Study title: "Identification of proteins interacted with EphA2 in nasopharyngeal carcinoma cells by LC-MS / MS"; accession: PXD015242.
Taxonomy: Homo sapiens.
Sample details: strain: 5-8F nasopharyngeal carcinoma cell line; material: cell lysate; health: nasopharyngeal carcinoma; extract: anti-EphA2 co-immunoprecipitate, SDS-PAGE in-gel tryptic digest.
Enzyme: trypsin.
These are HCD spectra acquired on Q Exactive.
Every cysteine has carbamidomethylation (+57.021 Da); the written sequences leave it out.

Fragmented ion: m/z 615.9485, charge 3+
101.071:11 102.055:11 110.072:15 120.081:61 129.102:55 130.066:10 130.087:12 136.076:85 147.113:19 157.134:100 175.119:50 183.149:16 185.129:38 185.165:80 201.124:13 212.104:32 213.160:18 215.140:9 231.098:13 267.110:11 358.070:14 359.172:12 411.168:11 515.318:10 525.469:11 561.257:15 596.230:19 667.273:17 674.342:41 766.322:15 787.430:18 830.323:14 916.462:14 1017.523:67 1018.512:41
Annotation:
175.119: y1 +R
596.230: y4 +NM[+15.9949]C
667.273: y5 +A
830.323: y6 +Y
185.129: b2 +AI
157.134: a2
359.172: internal PNF
102.055: immonium E
120.081: immonium F
136.076: immonium Y
Interpretation: AISEPNFSVAYANM[+15.9949]CR - 90%
Monoisotopic mass: 1844.8186 Da; Precursor error: +2.8 ppm; Intensity explained: 42%; Cleavages seen: 5 of 15; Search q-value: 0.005; Source protein: Eukaryotic translation initiation factor 4 gamma 1 (EIF4G1, Q04637); Precursor neutral mass: 1844.824 Da; Order not shown by the fragments: A1-I2, S3-A10, N13-C15